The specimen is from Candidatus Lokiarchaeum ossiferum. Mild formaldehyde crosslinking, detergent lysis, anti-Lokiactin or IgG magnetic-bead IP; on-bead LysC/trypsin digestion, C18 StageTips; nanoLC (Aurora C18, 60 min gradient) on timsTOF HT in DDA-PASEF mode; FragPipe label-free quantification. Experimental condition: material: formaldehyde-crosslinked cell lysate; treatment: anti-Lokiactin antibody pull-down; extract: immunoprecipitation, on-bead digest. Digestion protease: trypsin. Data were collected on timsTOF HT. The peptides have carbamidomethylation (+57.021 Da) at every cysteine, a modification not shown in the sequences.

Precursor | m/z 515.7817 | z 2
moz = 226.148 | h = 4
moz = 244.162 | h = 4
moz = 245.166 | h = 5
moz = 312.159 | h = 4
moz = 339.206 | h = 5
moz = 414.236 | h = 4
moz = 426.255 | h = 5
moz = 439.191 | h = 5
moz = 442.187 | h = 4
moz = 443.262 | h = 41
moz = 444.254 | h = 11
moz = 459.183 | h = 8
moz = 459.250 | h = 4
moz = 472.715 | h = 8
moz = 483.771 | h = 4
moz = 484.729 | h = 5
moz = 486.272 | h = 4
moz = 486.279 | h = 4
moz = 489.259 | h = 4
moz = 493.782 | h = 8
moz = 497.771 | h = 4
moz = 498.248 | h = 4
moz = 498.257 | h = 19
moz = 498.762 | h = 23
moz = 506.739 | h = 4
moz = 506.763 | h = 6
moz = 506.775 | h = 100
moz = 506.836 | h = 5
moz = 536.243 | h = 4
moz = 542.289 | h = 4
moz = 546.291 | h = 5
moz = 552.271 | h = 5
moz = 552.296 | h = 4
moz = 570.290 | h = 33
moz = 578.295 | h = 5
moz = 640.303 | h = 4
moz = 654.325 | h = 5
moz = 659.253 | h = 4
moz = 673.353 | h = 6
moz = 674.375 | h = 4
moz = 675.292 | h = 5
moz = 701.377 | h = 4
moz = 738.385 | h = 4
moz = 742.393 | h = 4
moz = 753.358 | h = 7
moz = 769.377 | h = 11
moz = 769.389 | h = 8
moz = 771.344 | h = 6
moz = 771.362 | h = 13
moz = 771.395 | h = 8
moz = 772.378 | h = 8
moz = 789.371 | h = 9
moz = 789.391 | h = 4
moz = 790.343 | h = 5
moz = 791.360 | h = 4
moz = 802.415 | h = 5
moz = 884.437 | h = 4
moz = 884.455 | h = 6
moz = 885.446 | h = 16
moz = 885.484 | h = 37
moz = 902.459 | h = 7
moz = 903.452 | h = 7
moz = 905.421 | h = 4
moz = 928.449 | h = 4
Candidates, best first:
1. KLNESQAP(+15.99)K (low, 45%)
Precursor neutral mass: 1029.549 Da
Peak labels: b3-NH3 at 339.21 | internal-NESQ at 459.18 | y4 at 459.25 | precursor-H2O^2 at 506.78 | y5 at 546.29 | y7-H2O at 771.36 | b7 at 771.40 | y7 at 789.37 | b8 at 884.46 | y8-NH3 at 885.45 | y8 at 902.46